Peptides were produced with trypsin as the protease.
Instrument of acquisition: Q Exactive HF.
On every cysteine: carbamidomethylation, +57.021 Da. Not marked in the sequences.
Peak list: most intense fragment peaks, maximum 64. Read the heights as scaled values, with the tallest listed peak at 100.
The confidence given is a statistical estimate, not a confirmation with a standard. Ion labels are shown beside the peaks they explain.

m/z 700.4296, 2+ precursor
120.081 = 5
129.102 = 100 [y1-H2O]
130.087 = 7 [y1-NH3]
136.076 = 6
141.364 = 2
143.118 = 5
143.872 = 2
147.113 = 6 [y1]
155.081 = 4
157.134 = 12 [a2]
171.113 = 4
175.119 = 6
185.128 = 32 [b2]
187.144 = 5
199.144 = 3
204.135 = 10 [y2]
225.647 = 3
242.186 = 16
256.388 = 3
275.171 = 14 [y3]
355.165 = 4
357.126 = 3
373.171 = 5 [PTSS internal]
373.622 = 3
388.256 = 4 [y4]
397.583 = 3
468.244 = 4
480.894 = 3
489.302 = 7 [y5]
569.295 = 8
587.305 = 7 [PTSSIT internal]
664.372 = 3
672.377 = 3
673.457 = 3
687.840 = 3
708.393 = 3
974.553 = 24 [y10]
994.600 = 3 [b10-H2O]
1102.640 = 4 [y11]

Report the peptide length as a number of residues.
14 amino acid residues.

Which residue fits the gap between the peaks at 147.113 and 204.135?
The spacing comes out at 57.022. That corresponds to glycine (G), residue mass 57.021.

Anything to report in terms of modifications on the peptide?
None to report.

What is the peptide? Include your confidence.
IALKPTSSITIAGK
Match confidence: confident